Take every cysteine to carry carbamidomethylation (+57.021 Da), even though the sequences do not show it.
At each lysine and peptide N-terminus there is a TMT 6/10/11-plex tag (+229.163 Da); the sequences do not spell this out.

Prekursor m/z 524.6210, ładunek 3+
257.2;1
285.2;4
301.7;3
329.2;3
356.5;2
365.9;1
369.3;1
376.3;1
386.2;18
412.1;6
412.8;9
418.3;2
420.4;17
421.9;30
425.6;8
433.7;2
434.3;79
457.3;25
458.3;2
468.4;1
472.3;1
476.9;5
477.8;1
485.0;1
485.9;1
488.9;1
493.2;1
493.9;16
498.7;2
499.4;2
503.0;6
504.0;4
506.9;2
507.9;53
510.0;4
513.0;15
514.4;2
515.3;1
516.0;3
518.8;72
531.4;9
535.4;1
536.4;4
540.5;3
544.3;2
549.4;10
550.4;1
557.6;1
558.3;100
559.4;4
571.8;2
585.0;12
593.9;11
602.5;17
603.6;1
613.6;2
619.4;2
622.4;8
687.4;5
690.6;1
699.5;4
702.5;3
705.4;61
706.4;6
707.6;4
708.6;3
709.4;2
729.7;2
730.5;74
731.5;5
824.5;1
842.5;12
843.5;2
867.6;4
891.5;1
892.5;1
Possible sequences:
  TSLAQHFTAGPGR, probability 99%
Chemical formula: C66[13C]4H111N20[15N]O20
Mass error: -0.5 ppm
Precursor neutral mass: 1570.841 Da
Residues the ladder does not order: T1-S2, P11-G12
Ion assignments:
558.3 y6 or b8++
434.3 b6++
730.5 b5
518.8 p-H2O+++
705.4 y7
507.9 b7++
421.9 y8++
457.3 y5
386.2 y4
602.5 b4
585.0 b9-H2O++
842.5 y8
593.9 b9++
549.4 b8-H2O++
412.8 y8-H2O++
531.4 b3
622.4 b10++
706.4 y7 13C
731.5 b5 13C
687.4 y7-H2O
867.6 b6
699.5 b12++
329.2 y3
702.5 a5
418.3 b2
458.3 y5 13C
843.5 y8 13C
603.6 b4 13C

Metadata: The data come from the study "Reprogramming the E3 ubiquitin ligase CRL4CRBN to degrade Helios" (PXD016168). Derived from Homo sapiens. Recorded for this sample: run type: fraction series; strain: Jurkat; material: cells; health: T-cell acute lymphoblastic leukemia cell line; time: 4 hours; tmt channels: vehicle (DMSO) x3, ALV1 1 µM, ALV2 1 µM; fraction: 12. Proteolysis: trypsin. The mass spectrometer used was Orbitrap Fusion Lumos, with CID as the fragmentation method. The fragment scans are low resolution (about ±0.5 m/z).